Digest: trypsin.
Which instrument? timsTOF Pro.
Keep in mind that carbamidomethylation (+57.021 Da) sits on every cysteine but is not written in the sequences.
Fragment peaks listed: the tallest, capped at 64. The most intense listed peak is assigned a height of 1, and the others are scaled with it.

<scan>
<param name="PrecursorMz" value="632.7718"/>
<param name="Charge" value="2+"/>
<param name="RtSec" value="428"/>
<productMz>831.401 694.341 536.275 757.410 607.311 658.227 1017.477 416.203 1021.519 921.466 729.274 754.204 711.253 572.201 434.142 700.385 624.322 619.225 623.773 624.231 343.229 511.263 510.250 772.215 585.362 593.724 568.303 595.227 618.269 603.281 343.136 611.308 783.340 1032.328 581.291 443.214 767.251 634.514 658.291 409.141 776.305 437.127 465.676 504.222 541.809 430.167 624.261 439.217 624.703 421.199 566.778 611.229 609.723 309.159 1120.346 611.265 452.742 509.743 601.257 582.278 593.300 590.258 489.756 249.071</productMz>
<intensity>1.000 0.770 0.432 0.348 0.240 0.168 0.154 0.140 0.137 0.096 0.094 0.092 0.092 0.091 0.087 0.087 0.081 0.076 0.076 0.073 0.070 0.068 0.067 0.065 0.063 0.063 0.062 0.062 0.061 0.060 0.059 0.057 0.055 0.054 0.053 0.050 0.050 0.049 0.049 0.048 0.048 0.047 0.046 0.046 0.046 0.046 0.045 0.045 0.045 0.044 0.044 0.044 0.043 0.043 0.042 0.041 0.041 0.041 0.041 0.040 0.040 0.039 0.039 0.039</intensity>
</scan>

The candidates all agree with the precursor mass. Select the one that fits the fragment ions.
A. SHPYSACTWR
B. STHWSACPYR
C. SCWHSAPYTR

Answer: C, SCWHSAPYTR.

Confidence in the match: 0.99
Explained peaks: y4 (536.275) | y5 (607.311) | y6 (694.341) | y7 (831.401) | y7^2 (416.203) | y8 (1017.477) | b3 (434.142) | b5 (658.227) | b6 (729.274) | b6-H2O (711.253) | precursor-NH3^2 (624.261)